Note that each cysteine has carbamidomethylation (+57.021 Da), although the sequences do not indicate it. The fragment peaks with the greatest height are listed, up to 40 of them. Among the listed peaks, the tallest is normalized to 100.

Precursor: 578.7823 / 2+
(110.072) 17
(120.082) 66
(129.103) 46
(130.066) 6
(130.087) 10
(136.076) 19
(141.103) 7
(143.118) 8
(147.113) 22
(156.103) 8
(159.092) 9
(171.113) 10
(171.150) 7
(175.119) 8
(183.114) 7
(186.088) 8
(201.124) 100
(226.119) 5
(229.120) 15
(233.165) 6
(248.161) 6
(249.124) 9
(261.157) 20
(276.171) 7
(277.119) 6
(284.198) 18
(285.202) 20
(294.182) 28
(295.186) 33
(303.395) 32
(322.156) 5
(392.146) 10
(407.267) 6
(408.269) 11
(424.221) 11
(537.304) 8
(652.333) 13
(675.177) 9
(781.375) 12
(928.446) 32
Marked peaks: [(120.082, "Imm-F"), (129.103, "y1-H2O"), (130.087, "y1-NH3"), (136.076, "Imm-Y"), (147.113, "y1"), (201.124, "a2"), (229.120, "b2"), (249.124, "int FE-CO"), (261.157, "y2"), (277.119, "int FE"), (392.146, "int FED"), (424.221, "y3"), (537.304, "y4"), (652.333, "y5"), (781.375, "y6"), (928.446, "y7")]
Matches:
1) DIFEDLYNK, 99%
Mods: none
Elemental formula: C53H77N11O18
Calculated mass: 1155.5448 Da
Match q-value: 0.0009
Order taken from the database: D1-I2

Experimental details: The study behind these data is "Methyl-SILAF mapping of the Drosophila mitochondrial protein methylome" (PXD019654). The sample was prepared from Drosophila melanogaster. Enzymatic digestion was performed using trypsin. For these spectra the fragmentation method was HCD.